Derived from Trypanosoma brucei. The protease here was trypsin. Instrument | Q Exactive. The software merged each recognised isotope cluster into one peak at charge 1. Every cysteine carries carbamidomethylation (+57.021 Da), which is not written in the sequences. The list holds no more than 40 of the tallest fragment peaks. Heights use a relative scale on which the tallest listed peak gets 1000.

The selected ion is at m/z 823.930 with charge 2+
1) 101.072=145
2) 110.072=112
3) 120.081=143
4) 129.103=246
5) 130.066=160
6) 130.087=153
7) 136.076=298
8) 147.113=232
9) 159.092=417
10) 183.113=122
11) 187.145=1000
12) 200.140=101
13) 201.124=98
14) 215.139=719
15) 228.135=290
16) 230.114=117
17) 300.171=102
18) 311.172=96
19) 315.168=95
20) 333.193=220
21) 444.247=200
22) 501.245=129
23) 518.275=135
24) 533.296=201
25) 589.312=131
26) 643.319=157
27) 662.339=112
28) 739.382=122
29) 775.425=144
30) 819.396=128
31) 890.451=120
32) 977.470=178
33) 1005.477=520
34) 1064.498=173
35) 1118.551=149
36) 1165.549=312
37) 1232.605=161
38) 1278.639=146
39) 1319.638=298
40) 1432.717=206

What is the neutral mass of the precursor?
1645.845 Da, found by subtracting 1.00728 from the m/z and multiplying the difference by 2.

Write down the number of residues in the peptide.
A total of 15 residues.

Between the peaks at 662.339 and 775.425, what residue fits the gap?
For a gap of 113.086, the match is leucine or isoleucine (L/I), with residue mass 113.084.

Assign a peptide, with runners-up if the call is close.
TILSNIDDLEGSIEK (near certain)

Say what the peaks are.
129.103 y1-H2O, 130.087 y1-NH3, 147.113 y1, 183.113 internal LS-H2O, 187.145 a2, 200.140 internal NI-CO, 201.124 internal LS, 215.139 b2, 228.135 internal NI, 315.168 internal LSN, 533.296 y5, 662.339 y6, 775.425 y7, 890.451 y8, 1005.477 y9, 1232.605 y11, 1319.638 y12, 1432.717 y13

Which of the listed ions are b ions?
b2.